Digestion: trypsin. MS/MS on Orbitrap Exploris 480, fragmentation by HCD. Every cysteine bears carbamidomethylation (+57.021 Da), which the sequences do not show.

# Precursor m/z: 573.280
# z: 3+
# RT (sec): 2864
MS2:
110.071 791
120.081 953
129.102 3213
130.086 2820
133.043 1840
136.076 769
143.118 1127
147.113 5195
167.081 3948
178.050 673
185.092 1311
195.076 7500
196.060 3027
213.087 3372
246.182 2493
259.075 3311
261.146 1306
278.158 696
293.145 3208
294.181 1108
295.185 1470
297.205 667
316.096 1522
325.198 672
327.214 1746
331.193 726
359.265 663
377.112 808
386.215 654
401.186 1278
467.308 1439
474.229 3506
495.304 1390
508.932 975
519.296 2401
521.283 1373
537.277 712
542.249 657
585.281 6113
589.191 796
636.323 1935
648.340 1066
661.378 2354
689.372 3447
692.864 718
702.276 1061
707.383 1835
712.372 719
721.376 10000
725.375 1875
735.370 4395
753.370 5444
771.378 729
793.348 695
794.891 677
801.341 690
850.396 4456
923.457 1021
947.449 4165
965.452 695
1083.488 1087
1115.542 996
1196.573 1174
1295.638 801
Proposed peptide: EM[Oxidation]GIRPAPDSECLVK (0.99)
PTMs: oxidation on M2 | Monoisotopic mass: 1716.8175 Da | Explained intensity: 63% | Cleavages seen: 13 of 14 | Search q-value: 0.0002 | Measured neutral mass: 1716.818 Da
Fragment assignments:
  129.102 y1-H2O
  130.086 y1-NH3
  133.043 immonium C(cam)
  147.113 y1
  213.087 b2-CH4SO
  246.182 y2
  259.075 b2-H2O
  293.145 b5-H2O²⁺
  316.096 b3-H2O
  325.198 int. RPA
  327.214 int. GIR
  359.265 y3
  377.112 int. SEC
  474.229 y8²⁺
  519.296 y4
  585.281 b5-H2O
  589.191 int. PDSEC
  636.323 y11²⁺
  648.340 y5
  692.864 y12²⁺
  702.276 int. PDSECL
  707.383 b7-CH4SO
  712.372 y13-H2O²⁺
  721.376 y13²⁺
  735.370 y6
  753.370 b7-H2O
  771.378 b7
  794.891 y14²⁺
  850.396 y7
  947.449 y8
  965.452 b9-H2O
  1115.542 y10